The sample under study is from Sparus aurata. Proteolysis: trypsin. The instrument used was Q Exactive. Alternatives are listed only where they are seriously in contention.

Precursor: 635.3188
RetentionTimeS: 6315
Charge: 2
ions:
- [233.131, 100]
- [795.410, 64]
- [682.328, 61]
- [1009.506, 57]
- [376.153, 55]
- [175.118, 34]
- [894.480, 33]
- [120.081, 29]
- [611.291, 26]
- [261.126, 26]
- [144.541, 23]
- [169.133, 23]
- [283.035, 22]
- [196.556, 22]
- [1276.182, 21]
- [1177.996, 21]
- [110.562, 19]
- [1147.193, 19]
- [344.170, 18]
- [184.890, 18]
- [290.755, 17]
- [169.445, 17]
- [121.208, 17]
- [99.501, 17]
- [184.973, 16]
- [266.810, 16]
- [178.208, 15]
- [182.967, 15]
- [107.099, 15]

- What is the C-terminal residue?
  R, arginine.

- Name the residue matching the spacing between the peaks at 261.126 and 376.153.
  A difference of 115.027 is observed; it matches aspartate (D), residue mass 115.027.

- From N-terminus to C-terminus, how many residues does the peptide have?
  Number of residues: 10.

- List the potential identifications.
  M(ox)IDVIAYSWR
Confidence: confident, 99%
Other candidates: nothing close

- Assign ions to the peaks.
  175.118 [y1] | 611.291 [y4] | 682.328 [y5] | 795.410 [y6] | 894.480 [y7] | 1009.506 [y8] | 261.126 [b2] | 376.153 [b3] | 344.170 [y2-NH3] | 233.131 [a2]

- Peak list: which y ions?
  y1, y4, y5, y6, y7 and y8.